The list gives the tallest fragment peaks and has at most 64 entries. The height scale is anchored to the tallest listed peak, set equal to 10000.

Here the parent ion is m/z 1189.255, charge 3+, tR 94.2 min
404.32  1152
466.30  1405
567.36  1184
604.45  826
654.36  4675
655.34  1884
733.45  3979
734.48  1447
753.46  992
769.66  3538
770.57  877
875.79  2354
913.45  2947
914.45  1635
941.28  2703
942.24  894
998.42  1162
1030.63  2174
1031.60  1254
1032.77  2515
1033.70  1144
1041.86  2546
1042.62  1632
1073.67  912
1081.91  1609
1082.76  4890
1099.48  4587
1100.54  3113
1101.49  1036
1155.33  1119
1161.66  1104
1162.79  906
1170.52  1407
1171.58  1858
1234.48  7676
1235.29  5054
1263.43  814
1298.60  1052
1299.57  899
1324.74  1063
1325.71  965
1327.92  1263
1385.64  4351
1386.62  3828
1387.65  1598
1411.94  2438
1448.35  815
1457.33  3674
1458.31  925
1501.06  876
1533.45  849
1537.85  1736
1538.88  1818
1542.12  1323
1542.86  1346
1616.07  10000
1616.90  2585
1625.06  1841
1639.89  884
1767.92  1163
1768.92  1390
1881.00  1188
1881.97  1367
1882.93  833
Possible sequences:
1. (tmtpro)-VSLEPSIMYNVTELNSVSQAGEC(cam)VSTFGSR | 99%
Formula: C146[13C]7H246N38[15N]2O53S2 | Matched intensity: 55% | Backbone bonds with an ion: 20 of 29 | Source protein: Trafficking protein particle complex subunit 13 (TRAPPC13, A5PLN9) | Position in protein: 211-240 | Order not shown by the fragments: S2-L3, P5-I7, N10-V11, T12-E13, G21-E22, F27-R30
Labelled peaks: b1 404.32; y4 466.30; y5 567.36; b3 604.45; y6 654.36; y6 isotope 655.34; b4 733.45; b4 isotope 734.48; y7 753.46; b11++ 769.66; y8 913.45; y8 isotope 914.45; b15++ 998.42; b7 1030.63; b7 isotope 1031.60; b16-H2O++ 1032.77; b16++ 1041.86; y10 1099.48; y10 isotope 1100.54; b8 1161.66; b8 isotope 1162.79; y11 1170.52; b20++ 1234.48; y12 1298.60; y12 isotope 1299.57; b9 1324.74; b9 isotope 1325.71; y13 1385.64; y13 isotope 1386.62; b11 1537.85; b13 1767.92; b13 isotope 1768.92; b14 1881.00; b14 isotope 1881.97

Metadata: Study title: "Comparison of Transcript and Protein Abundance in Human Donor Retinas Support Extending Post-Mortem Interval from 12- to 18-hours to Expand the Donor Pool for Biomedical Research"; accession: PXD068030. Derived from Homo sapiens. Experimental condition: material: retina (macular punch inferior to fovea); mixed in multiplex: post-mortem interval 12 h and 18 h, 7 donors; fraction: high pH fraction 27% acetonitrile. Protein cleavage by trypsin. Recorded with CID fragmentation (instrument: Orbitrap Eclipse). Fragment tolerance: 0.5 m/z.